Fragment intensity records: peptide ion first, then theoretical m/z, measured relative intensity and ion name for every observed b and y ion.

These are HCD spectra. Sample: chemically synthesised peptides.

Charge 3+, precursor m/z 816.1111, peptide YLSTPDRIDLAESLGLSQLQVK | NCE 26
147.113=10 = y1
244.166=2 = y4²⁺
246.181=10 = y2
277.155=21 = b2
364.187=4 = b3
374.240=10 = y3
408.253=2 = y7²⁺
465.234=2 = b4
487.324=9 = y4
493.306=4 = y9²⁺
587.809=4 = b10²⁺
615.382=12 = y5
623.327=6 = b11²⁺
687.849=7 = b12²⁺
702.414=46 = y6
731.365=16 = b13²⁺
787.907=3 = b14²⁺
815.499=22 = y7
816.417=64 = b15²⁺
872.520=100 = y8
916.475=2 = b17²⁺
946.499=3 = b8
980.505=2 = b18²⁺
985.604=12 = y9
991.549=16 = y18²⁺
1037.047=4 = b19²⁺
1042.073=4 = y19²⁺
1061.526=6 = b9
1072.636=16 = y10
1085.589=44 = y20²⁺
1101.076=2 = b20²⁺
1142.131=4 = y21²⁺
1150.610=2 = b21²⁺
1174.610=8 = b10
1201.679=6 = y11
1245.647=9 = b11
1374.690=9 = b12
1461.722=8 = b13
1574.806=2 = b14
1631.828=2 = b15

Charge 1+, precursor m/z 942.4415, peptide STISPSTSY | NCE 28
182.081=1 = y1
189.087=5 = b2
269.113=3 = y2
302.171=5 = b3
370.161=6 = y3
389.203=11 = b4
457.193=3 = y4
486.256=3 = b5
554.246=100 = y5
573.288=3 = b6
641.278=32 = y6
674.336=4 = b7
754.362=2 = y7
761.368=5 = b8

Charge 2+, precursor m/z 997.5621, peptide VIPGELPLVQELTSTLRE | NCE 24
213.160=2 = b2
496.277=2 = b5
605.325=1 = y5
609.361=5 = b6
693.385=2 = y12²⁺
706.413=2 = b7
819.457=1 = y7
891.486=100 = y16²⁺
948.028=1 = y17²⁺
948.500=2 = y8
1076.558=3 = y9
1175.627=1 = y10
1385.763=9 = y12
1781.964=2 = y16

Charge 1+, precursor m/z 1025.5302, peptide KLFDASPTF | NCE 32
242.186=8 = b2
267.134=17 = y2
364.187=73 = y3
389.255=30 = b3
451.219=19 = y4
504.282=39 = b4
575.319=41 = b5
662.351=100 = b6
860.451=7 = b8

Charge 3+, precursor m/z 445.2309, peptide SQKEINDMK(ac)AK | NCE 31
147.113=36 = y1
216.098=35 = b2
218.150=49 = y2
344.193=8 = b3
388.255=100 = y3
473.235=38 = b4
519.296=63 = y4
559.797=30 = y9²⁺
586.320=19 = b5
634.323=73 = y5
748.366=43 = y6
815.389=5 = b7
861.450=13 = y7
946.430=6 = b8
990.492=6 = y8

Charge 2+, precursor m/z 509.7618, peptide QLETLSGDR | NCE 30
175.119=2 = y1
242.150=11 = b2
324.669=52 = y6²⁺
371.193=7 = b3
648.331=100 = y6
777.374=47 = y7
890.458=3 = y8

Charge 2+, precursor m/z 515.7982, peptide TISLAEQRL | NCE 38
132.102=18 = y1
215.139=21 = b2
288.203=2 = y2
302.171=7 = b3
416.262=25 = y3
545.304=10 = y4
616.341=36 = y5
729.425=15 = y6
743.393=5 = b7
816.457=100 = y7

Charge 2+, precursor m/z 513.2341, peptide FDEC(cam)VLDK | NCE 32
147.113=21 = y1
262.140=36 = y2
263.103=47 = b2
375.224=40 = y3
392.145=7 = b3
474.292=17 = y4
552.176=4 = b4
634.323=34 = y5
651.244=2 = b5
763.365=76 = y6
878.392=100 = y7

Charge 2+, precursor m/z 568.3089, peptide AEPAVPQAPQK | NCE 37
147.113=3 = y1
201.087=11 = b2
275.171=4 = y2
298.140=4 = b3
334.690=9 = y6²⁺
369.177=5 = b4
372.224=54 = y3
384.224=2 = y7²⁺
443.261=21 = y4
468.269=5 = y9²⁺
571.320=3 = y5
668.373=100 = y6
767.441=14 = y7
838.478=8 = y8
935.531=6 = y9

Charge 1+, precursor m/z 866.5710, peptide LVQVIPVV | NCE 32
213.160=8 = b2
314.207=16 = y3
341.218=100 = b3
427.292=5 = y4
440.287=61 = b4
553.371=7 = b5

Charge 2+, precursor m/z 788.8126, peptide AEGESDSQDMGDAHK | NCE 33
147.113=13 = y1
201.087=88 = b2
258.108=59 = b3
284.172=46 = y2
355.209=43 = y3
494.711=19 = y9²⁺
527.257=35 = y5
589.210=19 = b6
595.741=20 = y11²⁺
658.298=60 = y6
688.773=47 = y13²⁺
753.294=17 = y14²⁺
773.325=60 = y7
901.383=18 = y8
988.415=68 = y9
1103.442=53 = y10
1190.474=100 = y11
1376.538=36 = y13

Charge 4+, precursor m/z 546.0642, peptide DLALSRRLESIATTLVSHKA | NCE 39
218.150=50 = y2
229.118=23 = b2
271.158=12 = y5²⁺
300.155=13 = b3
327.700=12 = y6²⁺
355.209=39 = y3
378.224=7 = y7²⁺
442.241=77 = y4
527.804=17 = b9²⁺
541.309=68 = y5
571.320=59 = b10²⁺
627.862=69 = b11²⁺
654.393=33 = y6
663.380=100 = b12²⁺
713.904=56 = b13²⁺
764.428=88 = b14²⁺
820.970=23 = b15²⁺

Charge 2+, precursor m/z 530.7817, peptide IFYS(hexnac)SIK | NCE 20
261.160=59 = b2
400.705=2 = y5²⁺
424.223=2 = b3
474.240=2 = y6²⁺
637.340=11 = y4
800.404=100 = y5
947.472=16 = y6

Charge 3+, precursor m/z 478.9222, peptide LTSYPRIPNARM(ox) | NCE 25
215.139=10 = b2
485.766=20 = y8²⁺
567.298=9 = y9²⁺
604.287=1 = y5
610.814=100 = y10²⁺
661.338=46 = y11²⁺